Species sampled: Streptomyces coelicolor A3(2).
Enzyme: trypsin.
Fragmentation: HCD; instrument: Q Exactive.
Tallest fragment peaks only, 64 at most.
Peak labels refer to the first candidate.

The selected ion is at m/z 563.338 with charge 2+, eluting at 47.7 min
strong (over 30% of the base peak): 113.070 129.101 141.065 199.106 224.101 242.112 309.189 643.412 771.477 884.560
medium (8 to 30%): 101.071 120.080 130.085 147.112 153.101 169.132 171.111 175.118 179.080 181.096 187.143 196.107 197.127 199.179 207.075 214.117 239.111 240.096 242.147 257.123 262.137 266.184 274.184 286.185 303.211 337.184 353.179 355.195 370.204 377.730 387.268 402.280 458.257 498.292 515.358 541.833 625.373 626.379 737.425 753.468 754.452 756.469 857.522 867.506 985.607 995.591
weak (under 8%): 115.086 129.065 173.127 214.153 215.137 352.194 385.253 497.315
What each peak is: 771.477: y6 | 224.101: b2-H2O | 242.112: b2 | 113.070: a1 | 884.560: y7 | 129.101: y1-H2O | 141.065: b1 | 985.607: y8 | 754.452: y6-NH3 | 337.184: b3-H2O | 303.211: y2 | 197.127: internal-TI-H2O | 515.358: y4 | 214.117: a2 | 402.280: y3 | 187.143: internal-TI-CO | 370.204: internal-IQQ | 147.112: y1 | 242.147: internal-IQ | 286.185: y2-NH3 | 257.123: internal-QQ | 101.071: immonium Q | 130.085: y1-NH3 | 355.195: b3 | 377.730: y6-NH3^2+ | 214.153: internal-IQ-CO | 215.137: internal-TI | 385.253: y3-NH3 | 497.315: internal-QLVR
Best hit: (carb)-PTIQQLVRK (prob. 85%)
Mods: carbamylation on the N-terminus; Cleavages seen: 7 of 8; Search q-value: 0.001; Observed mass: 1124.661 Da; Stretches of unproven order: none